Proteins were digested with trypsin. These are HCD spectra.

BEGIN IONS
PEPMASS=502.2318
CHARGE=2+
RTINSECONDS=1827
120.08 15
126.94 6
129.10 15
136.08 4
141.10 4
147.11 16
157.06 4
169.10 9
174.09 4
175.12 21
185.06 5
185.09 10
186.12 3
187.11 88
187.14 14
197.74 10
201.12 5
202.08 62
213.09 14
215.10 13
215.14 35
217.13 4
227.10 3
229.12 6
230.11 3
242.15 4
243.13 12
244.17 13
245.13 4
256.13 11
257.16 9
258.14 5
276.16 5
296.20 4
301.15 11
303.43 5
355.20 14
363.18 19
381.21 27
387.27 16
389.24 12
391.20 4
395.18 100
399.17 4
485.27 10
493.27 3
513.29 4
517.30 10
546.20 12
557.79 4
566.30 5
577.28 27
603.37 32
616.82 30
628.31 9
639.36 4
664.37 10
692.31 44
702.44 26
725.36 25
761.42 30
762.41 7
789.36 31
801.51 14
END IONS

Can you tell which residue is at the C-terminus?
Lysine, written K.

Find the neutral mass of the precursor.
With 1.00728 as the proton mass, (m/z − 1.00728) × 2 = 1002.449 Da.

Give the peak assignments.
| m/z | ion |
|---|---|
| 129.10 | y1-H2O+ |
| 147.11 | y1+ |
| 187.11 | a2+ |
| 215.10 | b2+ |
| 244.17 | y2+ |
| 363.18 | y6-CH4SO++ |
| 391.20 | y3+ |
| 395.18 | y6++ |
| 399.17 | internal PDW |
| 546.20 | internal PDWM[+15.9949] |
| 577.28 | y4+ |
| 628.31 | y5-CH4SO+ |
| 692.31 | y5+ |
| 725.36 | y6-CH4SO+ |
| 789.36 | y6+ |

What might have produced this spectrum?
1. DVPDWM[+15.9949]PK 0.99